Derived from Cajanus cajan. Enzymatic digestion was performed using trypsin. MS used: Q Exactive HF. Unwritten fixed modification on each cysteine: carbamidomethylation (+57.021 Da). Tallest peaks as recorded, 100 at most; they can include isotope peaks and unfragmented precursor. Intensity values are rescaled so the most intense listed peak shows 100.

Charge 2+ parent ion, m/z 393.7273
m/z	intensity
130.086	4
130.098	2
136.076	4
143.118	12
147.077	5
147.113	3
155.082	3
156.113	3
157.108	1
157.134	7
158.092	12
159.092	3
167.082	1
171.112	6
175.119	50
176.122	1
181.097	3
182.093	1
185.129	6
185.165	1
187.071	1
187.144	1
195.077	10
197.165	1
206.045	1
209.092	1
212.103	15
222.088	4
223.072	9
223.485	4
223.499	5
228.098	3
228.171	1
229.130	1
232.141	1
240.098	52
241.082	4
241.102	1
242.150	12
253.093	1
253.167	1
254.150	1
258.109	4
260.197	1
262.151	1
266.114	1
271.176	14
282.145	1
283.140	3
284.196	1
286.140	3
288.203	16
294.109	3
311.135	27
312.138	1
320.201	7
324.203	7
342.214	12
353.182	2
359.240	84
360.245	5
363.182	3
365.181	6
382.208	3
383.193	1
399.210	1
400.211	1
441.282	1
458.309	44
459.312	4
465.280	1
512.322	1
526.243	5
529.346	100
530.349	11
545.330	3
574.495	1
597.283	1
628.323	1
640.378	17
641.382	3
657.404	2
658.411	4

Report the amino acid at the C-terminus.
Arginine [R].

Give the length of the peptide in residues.
Its length is 7 residues.

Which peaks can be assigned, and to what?
y1 +R (175.119), y2 +L (288.203), y3 +A (359.240), y4 +V (458.309), y5 +A (529.346), y6 +Q (657.404), b2 +EQ (258.109), y1-H2O (157.108), y1-NH3 (158.092), y2-NH3 (271.176), y3-NH3 (342.214), y4-NH3 (441.282), y5-NH3 (512.322), y6-NH3 (640.378), b2-H2O (240.098), b2-NH3 (241.082), b3-H2O (311.135), AV-CO internal (143.118), AL-CO internal (157.134), AV internal (171.112), AL internal (185.129), AVA internal (242.150), VAL internal (284.196), y1 isotope (176.122), b2-H2O isotope (241.102), b3-H2O isotope (312.138), y3 isotope (360.245), y4 isotope (459.312), y5 isotope (530.349), y6-NH3 isotope (641.382)

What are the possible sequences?
EQAVALR
Conf.: firm